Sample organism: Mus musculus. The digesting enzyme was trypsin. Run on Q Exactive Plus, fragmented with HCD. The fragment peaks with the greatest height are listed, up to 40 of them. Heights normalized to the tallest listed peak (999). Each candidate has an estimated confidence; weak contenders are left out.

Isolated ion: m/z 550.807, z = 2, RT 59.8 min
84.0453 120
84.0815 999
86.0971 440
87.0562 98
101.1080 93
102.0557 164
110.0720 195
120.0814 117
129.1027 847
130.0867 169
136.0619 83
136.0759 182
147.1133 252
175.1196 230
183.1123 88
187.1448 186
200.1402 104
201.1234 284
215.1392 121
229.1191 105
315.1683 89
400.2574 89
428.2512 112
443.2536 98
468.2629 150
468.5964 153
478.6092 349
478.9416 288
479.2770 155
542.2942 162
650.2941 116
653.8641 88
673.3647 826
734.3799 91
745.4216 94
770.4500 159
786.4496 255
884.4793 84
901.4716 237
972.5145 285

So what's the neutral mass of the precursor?
The m/z less the proton mass (1.00728), all multiplied by 2, is 1099.599 Da.

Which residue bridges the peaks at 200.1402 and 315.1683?
The difference is 115.0281, which corresponds to aspartate (D), residue mass 115.0269.

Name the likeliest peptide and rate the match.
KADLPSNVTR
Confidence in the match: confident

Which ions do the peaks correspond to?
K-NH3 immonium at 84.0815 | L/I immonium at 86.0971 | N immonium at 87.0562 | a1 at 101.1080 | y1 at 175.1196 | b2-NH3 at 183.1123 | b2 at 200.1402 | b3 at 315.1683 | a4 at 400.2574 | b4 at 428.2512 | prec-NH3++ at 542.2942 | y6 at 673.3647 | y7 at 786.4496 | y8 at 901.4716 | y9 at 972.5145

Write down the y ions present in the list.
y1, y6, y7, y8 and y9.

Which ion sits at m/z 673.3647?
Ion y6 is the peak at m/z 673.3647: the last 6 residues (PSNVTR), charge 1+.

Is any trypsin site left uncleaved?
The number of missed sites is 1: after K1.

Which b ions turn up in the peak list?
b2, b3 and b4.